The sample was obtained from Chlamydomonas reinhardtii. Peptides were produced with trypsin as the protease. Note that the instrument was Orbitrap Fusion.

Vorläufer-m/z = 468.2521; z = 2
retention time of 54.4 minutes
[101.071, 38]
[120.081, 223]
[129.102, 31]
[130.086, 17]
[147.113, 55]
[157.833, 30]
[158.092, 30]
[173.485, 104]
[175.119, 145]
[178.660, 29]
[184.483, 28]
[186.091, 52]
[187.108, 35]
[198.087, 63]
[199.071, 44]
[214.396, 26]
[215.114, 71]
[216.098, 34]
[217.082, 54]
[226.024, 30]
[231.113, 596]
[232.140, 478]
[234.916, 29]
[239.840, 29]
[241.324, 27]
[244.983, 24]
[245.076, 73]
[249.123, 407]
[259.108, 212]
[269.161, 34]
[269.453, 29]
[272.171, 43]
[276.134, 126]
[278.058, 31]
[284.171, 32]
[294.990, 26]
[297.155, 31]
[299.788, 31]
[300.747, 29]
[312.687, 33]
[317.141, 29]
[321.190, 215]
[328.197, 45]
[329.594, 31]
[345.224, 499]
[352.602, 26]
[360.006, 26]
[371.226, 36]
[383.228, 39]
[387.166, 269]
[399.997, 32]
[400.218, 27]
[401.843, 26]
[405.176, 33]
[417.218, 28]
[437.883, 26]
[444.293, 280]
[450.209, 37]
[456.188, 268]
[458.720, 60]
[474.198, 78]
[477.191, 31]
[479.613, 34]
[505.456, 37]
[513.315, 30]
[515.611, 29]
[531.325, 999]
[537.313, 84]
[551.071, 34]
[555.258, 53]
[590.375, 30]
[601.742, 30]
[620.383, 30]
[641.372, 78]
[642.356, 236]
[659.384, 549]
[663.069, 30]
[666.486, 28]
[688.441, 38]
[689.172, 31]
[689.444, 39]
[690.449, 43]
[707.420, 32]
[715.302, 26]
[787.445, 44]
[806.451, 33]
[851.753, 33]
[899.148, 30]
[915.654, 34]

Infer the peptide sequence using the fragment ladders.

The precursor m/z of 468.2521 at charge 2+ translates to a neutral mass of 934.490 Da.

y-ion ladder, read starting at the C-terminus, from H2O plus a proton (19.018):
y1 175.119: +156.101 = R
y2 232.140: +57.021 = G
y3 345.224: +113.084 = L/I
y4 444.293: +99.069 = V
y5 531.325: +87.032 = S
y6 659.384: +128.059 = Q
y7 806.451: +147.067 = F
Gap between the last y ion and the whole peptide (MH+): 129.05 = E

The peptide EFQSVIGR is the match, with a theoretical mass of 934.487 Da. Note that the steps do not separate L from I.

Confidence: near certain
Assigned peaks:
m/z 175.119: y1
m/z 232.140: y2
m/z 345.224: y3
m/z 444.293: y4
m/z 531.325: y5
m/z 659.384: y6
m/z 806.451: y7
m/z 405.176: b3
m/z 158.092: y1-NH3
m/z 215.114: y2-NH3
m/z 328.197: y3-NH3
m/z 513.315: y5-H2O
m/z 641.372: y6-H2O
m/z 642.356: y6-NH3
m/z 321.190: y6-H2O(2+)
m/z 259.108: b2-H2O
m/z 387.166: b3-H2O
m/z 474.198: b4-H2O
m/z 249.123: a2
m/z 187.108: internal-SV
m/z 198.087: internal-QS-H2O
m/z 216.098: internal-QS
m/z 276.134: internal-FQ
m/z 101.071: imm(Q)
m/z 120.081: imm(F)